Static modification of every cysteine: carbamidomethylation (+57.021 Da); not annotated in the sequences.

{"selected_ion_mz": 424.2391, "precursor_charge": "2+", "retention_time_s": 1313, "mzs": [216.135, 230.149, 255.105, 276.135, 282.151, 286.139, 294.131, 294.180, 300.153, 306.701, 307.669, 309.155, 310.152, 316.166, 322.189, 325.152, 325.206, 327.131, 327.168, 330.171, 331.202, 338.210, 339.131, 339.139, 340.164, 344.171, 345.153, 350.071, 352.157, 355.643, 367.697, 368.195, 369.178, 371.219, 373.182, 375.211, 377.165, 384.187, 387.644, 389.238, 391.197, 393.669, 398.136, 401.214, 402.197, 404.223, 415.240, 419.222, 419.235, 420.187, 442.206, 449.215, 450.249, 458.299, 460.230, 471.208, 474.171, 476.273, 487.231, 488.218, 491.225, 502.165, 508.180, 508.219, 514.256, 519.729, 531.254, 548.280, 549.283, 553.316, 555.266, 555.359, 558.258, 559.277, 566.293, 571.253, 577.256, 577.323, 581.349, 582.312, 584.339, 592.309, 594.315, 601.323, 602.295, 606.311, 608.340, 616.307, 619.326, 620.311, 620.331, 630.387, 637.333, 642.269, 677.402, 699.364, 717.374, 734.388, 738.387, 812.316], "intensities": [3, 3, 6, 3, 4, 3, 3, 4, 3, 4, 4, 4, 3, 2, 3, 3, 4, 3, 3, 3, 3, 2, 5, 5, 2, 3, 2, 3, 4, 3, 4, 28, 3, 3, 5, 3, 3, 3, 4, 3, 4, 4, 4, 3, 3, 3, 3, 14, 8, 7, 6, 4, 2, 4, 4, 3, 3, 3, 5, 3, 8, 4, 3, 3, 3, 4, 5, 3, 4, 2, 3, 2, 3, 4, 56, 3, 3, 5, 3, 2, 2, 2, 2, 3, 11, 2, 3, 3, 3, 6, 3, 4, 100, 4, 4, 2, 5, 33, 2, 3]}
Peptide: LPAFGNTK, probability 0.98
Modifications: none
Elemental formula: C39H62N10O11
Calculated mass: 846.4600 Da
Error: +4.4 ppm
Share of listed intensity explained: 44%
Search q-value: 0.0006
What each peak is: 230.15 -> y2-H2O, 276.14 -> int. AFG, 316.17 -> int. PAF, 367.70 -> y7²⁺, 401.21 -> y4-H2O, 402.20 -> y4-NH3, 415.24 -> prec-H2O²⁺, 419.22 -> y4, 420.19 -> int. FGNT, 487.23 -> int. PAFGN, 548.28 -> y5-H2O, 566.29 -> y5, 582.31 -> b6-H2O, 619.33 -> y6-H2O, 620.31 -> y6-NH3, 637.33 -> y6, 734.39 -> y7

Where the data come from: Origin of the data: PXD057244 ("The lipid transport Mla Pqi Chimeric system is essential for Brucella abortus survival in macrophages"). The analysed material came from Brucella abortus. Conditions of this sample: material: cell lysate; extract: Strep-tag affinity pull-down of MpcA (MagStrep XT beads). Digestion was done with trypsin. MS/MS acquired on timsTOF Pro.